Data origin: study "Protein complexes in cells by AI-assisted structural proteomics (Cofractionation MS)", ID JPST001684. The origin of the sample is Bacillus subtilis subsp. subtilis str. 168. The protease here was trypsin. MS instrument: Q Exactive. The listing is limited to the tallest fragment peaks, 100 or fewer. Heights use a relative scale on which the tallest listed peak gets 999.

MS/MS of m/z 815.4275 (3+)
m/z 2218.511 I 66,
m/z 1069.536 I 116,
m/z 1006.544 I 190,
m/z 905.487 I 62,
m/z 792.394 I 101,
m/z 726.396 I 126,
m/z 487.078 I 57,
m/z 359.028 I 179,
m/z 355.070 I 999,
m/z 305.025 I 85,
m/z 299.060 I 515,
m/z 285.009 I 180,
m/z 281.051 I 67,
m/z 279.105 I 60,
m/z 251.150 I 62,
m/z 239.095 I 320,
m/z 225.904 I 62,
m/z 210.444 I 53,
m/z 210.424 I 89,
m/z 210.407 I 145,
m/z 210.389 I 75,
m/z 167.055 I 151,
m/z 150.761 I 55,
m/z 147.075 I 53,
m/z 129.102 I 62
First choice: HIYAQIIDDVNGVTLASASTLDK - probable, 90%
Molecular formula: C107H174N28O37 | Calculated mass: 2443.2595 Da | Matched intensity: 18% | Bond coverage: 6 of 22 | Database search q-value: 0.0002 | Protein's organism: Bacillus subtilis | Observed mass: 2443.261 Da | Order taken from the database: H1-I2, Y3-I6, I7-D9, V10-V13, A16-K23
Assignments: 792.39 -> y8, 905.49 -> y9, 1006.54 -> y10, 251.15 -> b2, 726.40 -> b6, 1069.54 -> b9, 129.10 -> y1-H2O